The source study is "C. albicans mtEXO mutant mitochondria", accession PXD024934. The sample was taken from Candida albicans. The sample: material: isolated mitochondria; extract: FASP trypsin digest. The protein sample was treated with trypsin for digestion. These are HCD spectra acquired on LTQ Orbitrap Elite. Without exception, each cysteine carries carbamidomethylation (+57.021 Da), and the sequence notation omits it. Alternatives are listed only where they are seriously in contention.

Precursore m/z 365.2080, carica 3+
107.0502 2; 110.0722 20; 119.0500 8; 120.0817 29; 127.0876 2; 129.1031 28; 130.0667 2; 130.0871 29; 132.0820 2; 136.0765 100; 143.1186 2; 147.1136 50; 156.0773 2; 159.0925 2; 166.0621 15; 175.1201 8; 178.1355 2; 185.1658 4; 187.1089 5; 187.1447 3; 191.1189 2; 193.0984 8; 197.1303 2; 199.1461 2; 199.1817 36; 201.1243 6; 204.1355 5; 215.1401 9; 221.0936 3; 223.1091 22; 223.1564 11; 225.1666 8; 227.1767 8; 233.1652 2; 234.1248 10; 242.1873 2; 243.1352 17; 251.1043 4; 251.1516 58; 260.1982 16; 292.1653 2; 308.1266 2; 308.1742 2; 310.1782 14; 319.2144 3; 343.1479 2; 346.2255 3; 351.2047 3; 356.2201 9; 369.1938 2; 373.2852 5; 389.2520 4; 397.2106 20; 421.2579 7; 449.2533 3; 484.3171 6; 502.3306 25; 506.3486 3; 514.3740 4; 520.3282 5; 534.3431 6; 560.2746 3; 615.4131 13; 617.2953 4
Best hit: IHILGYSYK
Confidence: very high, 99%
Elemental formula: C53H80N12O13; Calculated mass: 1092.5968 Da; Share of listed intensity explained: 63%; Bonds covered: 6 of 8; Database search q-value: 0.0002; From protein: SEC14 cytosolic factor (SEC14, P46250); Protein's organism: Candida albicans; Precursor neutral mass: 1092.602 Da
Peak labels:
107.0502 2 ?; 110.0722 20 H immonium; 119.0500 8 ?; 120.0817 29 ?; 127.0876 2 ?; 129.1031 28 y1-H2O; 130.0667 2 ?; 130.0871 29 y1-NH3; 132.0820 2 ?; 136.0765 100 Y immonium; 143.1186 2 ?; 147.1136 50 y1; 156.0773 2 ?; 159.0925 2 ?; 166.0621 15 ?; 175.1201 8 ?; 178.1355 2 ?; 185.1658 4 ?; 187.1089 5 ?; 187.1447 3 ?; 191.1189 2 ?; 193.0984 8 int(GY-CO); 197.1303 2 ?; 199.1461 2 ?; 199.1817 36 int(IL-CO); 201.1243 6 ?; 204.1355 5 ?; 215.1401 9 ?; 221.0936 3 int(GY); 223.1091 22 int(YS-CO); 223.1564 11 a2; 225.1666 8 ?; 227.1767 8 int(IL); 233.1652 2 ?; 234.1248 10 ?; 242.1873 2 ?; 243.1352 17 ?; 251.1043 4 int(YS); 251.1516 58 b2; 260.1982 16 ?; 292.1653 2 y2-H2O; 308.1266 2 int(GYS); 308.1742 2 ?; 310.1782 14 y2; 319.2144 3 ?; 343.1479 2 ?; 346.2255 3 b3-H2O; 351.2047 3 ?; 356.2201 9 ?; 369.1938 2 ?; 373.2852 5 ?; 389.2520 4 ?; 397.2106 20 y3; 421.2579 7 int(HILG); 449.2533 3 ?; 484.3171 6 ?; 502.3306 25 ?; 506.3486 3 a5; 514.3740 4 ?; 520.3282 5 ?; 534.3431 6 b5; 560.2746 3 y4; 615.4131 13 ?; 617.2953 4 y5